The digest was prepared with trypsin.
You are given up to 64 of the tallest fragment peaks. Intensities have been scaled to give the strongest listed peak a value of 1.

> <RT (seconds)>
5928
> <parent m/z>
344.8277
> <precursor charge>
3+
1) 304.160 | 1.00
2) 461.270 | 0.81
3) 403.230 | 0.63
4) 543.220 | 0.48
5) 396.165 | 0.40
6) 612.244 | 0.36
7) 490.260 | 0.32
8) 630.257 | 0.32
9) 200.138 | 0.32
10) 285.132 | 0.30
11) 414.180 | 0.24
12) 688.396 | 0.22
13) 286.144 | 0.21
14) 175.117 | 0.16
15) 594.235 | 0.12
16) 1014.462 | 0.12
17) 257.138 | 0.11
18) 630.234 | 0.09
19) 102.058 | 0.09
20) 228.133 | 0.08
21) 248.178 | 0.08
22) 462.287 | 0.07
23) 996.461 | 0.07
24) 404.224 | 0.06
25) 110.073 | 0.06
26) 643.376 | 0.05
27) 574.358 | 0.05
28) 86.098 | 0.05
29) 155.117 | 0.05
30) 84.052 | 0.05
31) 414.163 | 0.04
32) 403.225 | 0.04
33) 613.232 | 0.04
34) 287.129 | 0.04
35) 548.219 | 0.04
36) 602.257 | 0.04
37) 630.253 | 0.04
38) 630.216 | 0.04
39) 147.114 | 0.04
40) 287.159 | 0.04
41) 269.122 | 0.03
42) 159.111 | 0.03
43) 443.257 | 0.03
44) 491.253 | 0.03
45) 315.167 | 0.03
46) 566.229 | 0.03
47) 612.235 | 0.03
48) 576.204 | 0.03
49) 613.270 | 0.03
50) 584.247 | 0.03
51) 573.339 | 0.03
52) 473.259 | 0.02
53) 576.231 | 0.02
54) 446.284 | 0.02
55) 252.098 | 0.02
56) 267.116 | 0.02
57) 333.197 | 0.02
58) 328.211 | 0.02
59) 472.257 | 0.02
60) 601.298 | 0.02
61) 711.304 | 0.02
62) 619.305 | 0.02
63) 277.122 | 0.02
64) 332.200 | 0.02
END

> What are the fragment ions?
imm(H) (110.073); y1 (175.117); a2 (257.138); b2 (285.132); y2-NH3 (287.129); y2 (304.160); b3-H2O (396.165); y3 (403.230); b3 (414.180); y4-H2O (472.257); y4 (490.260); b4 (543.220); y5-H2O (601.298); a5 (602.257); b5-H2O (612.244); y5 (619.305); b5 (630.253); b6-H2O (711.304)

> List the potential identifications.
1) HFEESVER	99%

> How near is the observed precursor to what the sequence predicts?
Since the calculated m/z is 344.8297, the error works out to -5.8 ppm.

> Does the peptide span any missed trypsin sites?
No, none.

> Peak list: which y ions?
y1, y2, y3, y4 and y5.